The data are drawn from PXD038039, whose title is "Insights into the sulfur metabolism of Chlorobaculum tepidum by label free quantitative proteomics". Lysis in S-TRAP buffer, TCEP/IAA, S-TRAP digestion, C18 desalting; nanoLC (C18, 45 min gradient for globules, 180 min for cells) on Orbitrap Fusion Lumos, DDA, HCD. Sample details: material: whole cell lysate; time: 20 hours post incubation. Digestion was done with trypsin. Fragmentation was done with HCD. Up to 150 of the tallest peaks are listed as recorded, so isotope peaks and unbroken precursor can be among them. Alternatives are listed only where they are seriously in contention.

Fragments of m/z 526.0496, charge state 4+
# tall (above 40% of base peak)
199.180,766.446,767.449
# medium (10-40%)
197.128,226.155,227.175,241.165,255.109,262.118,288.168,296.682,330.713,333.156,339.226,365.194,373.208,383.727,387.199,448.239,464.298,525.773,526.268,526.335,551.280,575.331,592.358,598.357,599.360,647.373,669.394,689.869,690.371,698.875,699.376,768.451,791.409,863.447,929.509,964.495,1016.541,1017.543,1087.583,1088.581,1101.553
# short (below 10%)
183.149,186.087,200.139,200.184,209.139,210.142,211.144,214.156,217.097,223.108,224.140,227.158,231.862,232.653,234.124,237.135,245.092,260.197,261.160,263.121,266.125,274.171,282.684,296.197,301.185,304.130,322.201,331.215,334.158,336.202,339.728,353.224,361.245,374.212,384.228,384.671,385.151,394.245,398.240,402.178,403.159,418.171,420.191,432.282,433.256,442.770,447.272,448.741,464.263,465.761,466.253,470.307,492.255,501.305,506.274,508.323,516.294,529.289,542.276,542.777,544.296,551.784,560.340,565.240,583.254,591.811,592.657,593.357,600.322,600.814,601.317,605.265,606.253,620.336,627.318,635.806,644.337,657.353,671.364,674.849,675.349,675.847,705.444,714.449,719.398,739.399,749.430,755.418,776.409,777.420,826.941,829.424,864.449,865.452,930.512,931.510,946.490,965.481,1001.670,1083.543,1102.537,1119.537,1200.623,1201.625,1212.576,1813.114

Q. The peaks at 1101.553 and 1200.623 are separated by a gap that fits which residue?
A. The gap equals 99.070 and corresponds to valine (V), which has a residue mass of 99.068.

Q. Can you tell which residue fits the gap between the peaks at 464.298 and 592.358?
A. The residue mass of glutamine (Q) is 128.059, which matches the gap of 128.060.

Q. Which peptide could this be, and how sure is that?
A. KVVHQIPVVHTSESGAATLK
Match confidence: firm, 99%

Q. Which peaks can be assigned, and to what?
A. 260.197 = y2; 361.245 = y3; 432.282 = y4; 560.340 = y6; 647.373 = y7; 776.409 = y8; 863.447 = y9; 964.495 = y10; 1101.553 = y11; 551.280 = y11++; 1200.623 = y12; 600.814 = y12++; 698.875 = y14++; 466.253 = y14+++; 755.418 = y15++; 464.298 = b4; 232.653 = b4++; 592.358 = b5; 296.682 = b5++; 705.444 = b6; 353.224 = b6++; 946.490 = y10-H2O; 1083.543 = y11-H2O; 542.276 = y11-H2O++; 591.811 = y12-H2O++; 689.869 = y14-H2O++; 211.144 = b2-NH3; 447.272 = b4-NH3; 224.140 = b4-NH3++; 575.331 = b5-NH3; 288.168 = b5-NH3++; 442.770 = b8-NH3++; 719.398 = b13-NH3++; 826.941 = b16-NH3++; 296.197 = internal PVV; 336.202 = internal VVH; 365.194 = internal VHQ; 433.256 = internal PVVH; 464.263 = internal VVHQ; 542.777 = y11-H2O++ isotope; 551.784 = y11++ isotope; 593.357 = b5 isotope; 601.317 = y12++ isotope; 690.371 = y14-H2O++ isotope; 699.376 = y14++ isotope; 777.420 = y8 isotope; 864.449 = y9 isotope; 865.452 = y9 2nd isotope
Looks chimeric with: IIFNASYPAPKPEK (3+, m/z 525.62): 227.175 = b2; 373.208 = y3; 501.305 = y4; 598.357 = y5; 669.394 = y6; 766.446 = y7; 929.509 = y8; 1016.541 = y9; 1087.583 = y10; 1201.625 = y11